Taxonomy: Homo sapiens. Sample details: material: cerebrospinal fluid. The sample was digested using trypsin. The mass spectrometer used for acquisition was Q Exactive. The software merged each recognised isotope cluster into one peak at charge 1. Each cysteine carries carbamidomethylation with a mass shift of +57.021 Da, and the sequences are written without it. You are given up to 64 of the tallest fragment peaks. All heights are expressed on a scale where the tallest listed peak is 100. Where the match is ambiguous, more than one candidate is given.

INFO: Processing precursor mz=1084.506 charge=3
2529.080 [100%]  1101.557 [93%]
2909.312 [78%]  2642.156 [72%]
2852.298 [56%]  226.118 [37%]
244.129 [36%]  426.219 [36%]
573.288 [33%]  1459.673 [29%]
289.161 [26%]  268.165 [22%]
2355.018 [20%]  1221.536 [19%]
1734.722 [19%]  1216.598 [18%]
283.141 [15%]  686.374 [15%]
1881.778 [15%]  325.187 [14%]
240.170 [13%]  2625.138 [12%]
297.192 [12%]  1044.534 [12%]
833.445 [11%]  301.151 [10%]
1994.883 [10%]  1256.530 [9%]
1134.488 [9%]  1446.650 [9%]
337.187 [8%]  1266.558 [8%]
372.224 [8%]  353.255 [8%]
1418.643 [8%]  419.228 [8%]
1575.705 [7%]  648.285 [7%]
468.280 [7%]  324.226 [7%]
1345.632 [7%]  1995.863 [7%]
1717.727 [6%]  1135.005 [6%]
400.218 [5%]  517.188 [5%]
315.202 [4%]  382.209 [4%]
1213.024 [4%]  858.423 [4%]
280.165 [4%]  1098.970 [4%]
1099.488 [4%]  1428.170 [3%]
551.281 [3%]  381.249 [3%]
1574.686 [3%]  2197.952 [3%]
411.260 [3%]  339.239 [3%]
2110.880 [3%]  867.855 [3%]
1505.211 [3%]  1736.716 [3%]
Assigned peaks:
- 289.16: y2
- 426.22: y3
- 573.29: y4
- 686.37: y5
- 833.45: y6
- 1044.53: y8
- 1101.56: y9
- 551.28: y9^2+
- 1216.60: y10
- 1345.63: y11
- 1459.67: y12
- 1574.69: y13
- 1734.72: y14
- 867.86: y14^2+
- 1881.78: y15
- 1994.88: y16
- 1098.97: y18^2+
- 1134.49: y19^2+
- 2355.02: y20
- 1221.54: y21^2+
- 2529.08: y22
- 2642.16: y23
- 2852.30: y25
- 2909.31: y26
- 244.13: b3
- 400.22: b5
- 1213.02: y21-NH3^2+
- 1256.53: y22-NH3^2+
- 2625.14: y23-NH3
- 1446.65: y26-NH3^2+
- 226.12: b3-H2O
- 325.19: b4-H2O
- 382.21: b5-H2O
- 372.22: a5
- 268.17: int. GPI
- 324.23: int. PIL
- 381.25: int. GPIL
- 411.26: int. PILS
Match: GVSVGPILSSSASDIFCDNEN[+0.9840]GPNFLFHNR
ID confidence: 99%
Not ruled out: none in contention
Molecular formula: C141H211N39O48S
Monoisotopic mass: 3250.4989 Da
Explained intensity: 84%
Bonds covered: 23 of 29
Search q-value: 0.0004
Protein: Cartilage acidic protein 1 (CRTAC1, Q9NQ79)
Residues: 242-271
Species: Homo sapiens
Order not shown by the fragments: G1-S3, P6-I7, S13-D14, P23-N24, N29-R30